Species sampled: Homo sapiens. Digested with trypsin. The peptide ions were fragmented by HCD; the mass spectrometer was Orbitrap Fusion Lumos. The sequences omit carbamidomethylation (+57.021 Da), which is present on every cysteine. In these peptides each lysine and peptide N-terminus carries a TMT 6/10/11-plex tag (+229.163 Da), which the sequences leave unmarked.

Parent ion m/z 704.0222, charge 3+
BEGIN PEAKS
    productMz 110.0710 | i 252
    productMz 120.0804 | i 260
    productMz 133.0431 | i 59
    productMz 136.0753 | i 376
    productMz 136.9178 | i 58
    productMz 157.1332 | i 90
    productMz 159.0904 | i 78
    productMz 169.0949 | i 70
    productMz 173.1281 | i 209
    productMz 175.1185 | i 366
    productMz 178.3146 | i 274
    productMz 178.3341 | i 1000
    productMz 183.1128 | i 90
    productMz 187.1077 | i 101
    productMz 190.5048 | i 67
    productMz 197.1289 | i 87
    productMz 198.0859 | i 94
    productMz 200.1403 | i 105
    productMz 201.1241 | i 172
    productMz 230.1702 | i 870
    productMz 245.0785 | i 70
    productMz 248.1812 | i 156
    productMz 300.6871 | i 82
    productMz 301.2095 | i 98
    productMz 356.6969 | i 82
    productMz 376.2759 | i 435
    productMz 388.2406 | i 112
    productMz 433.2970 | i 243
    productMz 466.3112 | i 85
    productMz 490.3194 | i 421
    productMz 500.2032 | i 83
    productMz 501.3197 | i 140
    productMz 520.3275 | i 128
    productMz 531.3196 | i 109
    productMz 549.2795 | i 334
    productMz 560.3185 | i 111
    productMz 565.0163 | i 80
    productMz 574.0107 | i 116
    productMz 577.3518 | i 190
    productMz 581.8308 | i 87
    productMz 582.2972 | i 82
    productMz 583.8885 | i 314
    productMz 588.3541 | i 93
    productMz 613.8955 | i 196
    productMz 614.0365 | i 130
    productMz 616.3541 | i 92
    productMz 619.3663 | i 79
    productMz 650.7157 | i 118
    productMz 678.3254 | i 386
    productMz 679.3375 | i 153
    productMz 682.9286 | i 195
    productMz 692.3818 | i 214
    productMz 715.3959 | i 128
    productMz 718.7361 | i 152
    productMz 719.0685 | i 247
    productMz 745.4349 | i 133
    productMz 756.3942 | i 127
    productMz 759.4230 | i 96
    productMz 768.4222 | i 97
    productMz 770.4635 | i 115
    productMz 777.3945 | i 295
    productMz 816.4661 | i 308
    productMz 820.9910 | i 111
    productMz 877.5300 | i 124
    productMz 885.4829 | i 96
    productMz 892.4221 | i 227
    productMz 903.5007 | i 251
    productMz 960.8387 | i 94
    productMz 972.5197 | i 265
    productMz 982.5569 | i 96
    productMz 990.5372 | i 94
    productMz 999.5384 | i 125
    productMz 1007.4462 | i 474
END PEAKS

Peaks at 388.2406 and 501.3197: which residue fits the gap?
The peaks are 113.0791 apart, matching leucine or isoleucine (L/I) with residue mass 113.0841.

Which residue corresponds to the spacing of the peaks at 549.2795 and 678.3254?
The match is glutamate (E): gap 129.0459, residue mass 129.0426.

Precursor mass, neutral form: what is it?
2109.045 Da, the result of (m/z minus 1.00728) times 3.

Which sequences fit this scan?
* ASLSDLSSLDDVEGMSVR (confidence 99%)

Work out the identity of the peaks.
{"175.1185": "y1", "230.1702": "tag ion", "301.2095": "b1", "388.2406": "b2", "501.3197": "b3", "549.2795": "y5", "588.3541": "b4", "678.3254": "y6", "777.3945": "y7", "816.4661": "b6", "885.4829": "b7-H2O", "892.4221": "y8", "903.5007": "b7", "972.5197": "b8-H2O", "990.5372": "b8", "1007.4462": "y9"}

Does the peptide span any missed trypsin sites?
Missed cleavages: none.